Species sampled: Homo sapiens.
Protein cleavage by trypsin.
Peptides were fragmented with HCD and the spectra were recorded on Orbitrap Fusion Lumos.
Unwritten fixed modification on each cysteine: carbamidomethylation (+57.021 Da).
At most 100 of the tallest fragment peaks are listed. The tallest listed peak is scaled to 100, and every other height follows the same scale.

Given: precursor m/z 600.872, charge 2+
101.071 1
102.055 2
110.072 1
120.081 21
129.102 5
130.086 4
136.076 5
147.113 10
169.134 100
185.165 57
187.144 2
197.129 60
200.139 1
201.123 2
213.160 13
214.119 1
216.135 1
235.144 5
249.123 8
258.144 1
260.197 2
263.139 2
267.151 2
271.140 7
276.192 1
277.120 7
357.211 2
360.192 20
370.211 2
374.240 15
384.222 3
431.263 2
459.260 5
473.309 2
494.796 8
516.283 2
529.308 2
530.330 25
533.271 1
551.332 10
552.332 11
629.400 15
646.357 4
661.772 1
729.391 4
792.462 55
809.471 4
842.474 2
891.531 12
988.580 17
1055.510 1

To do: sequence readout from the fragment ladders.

A neutral mass of 1199.729 Da follows from the precursor at m/z 600.872 with charge 2+.

y series, reading in from the C-terminus, initial value water plus a proton (19.018):
y1 147.113: +128.095 = K
y2 260.197: +113.084 = L/I
y3 374.240: +114.043 = N
y4 473.309: +99.069 = V
y5 530.330: +57.021 = G
y6 629.400: +99.070 = V
y7 792.462: +163.062 = Y
y8 891.531: +99.069 = V
y9 988.580: +97.049 = P
Mass difference, last y ion to MH+: 212.16 = possibly L/I + V

Combined: <gap 212.16>PVYVGVNLK. These steps give only the mass of each gap. Leu and Ile weigh the same, so both are written L.

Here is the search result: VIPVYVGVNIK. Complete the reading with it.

VI accounts for the 212.16 gap (calc. 212.152).
Its calculated mass is 1199.728 Da, and the precursor gives 1199.729.

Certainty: secure
Ion assignments: 129.102 [y1-H2O]; 130.086 [y1-NH3]; 136.076 [immonium Y]; 147.113 [y1]; 169.134 [int. PV-CO]; 185.165 [a2]; 197.129 [int. PV]; 213.160 [b2]; 214.119 [int. VN]; 235.144 [int. VY-CO]; 260.197 [y2]; 263.139 [int. VY]; 271.140 [int. GVN]; 357.211 [y3-NH3]; 360.192 [int. PVY]; 370.211 [int. VGVN]; 374.240 [y3]; 384.222 [int. GVNI]; 459.260 [int. PVYV]; 473.309 [y4]; 494.796 [y9^2]; 516.283 [int. PVYVG]; 530.330 [y5]; 551.332 [y10^2]; 629.400 [y6]; 792.462 [y7]; 891.531 [y8]; 988.580 [y9]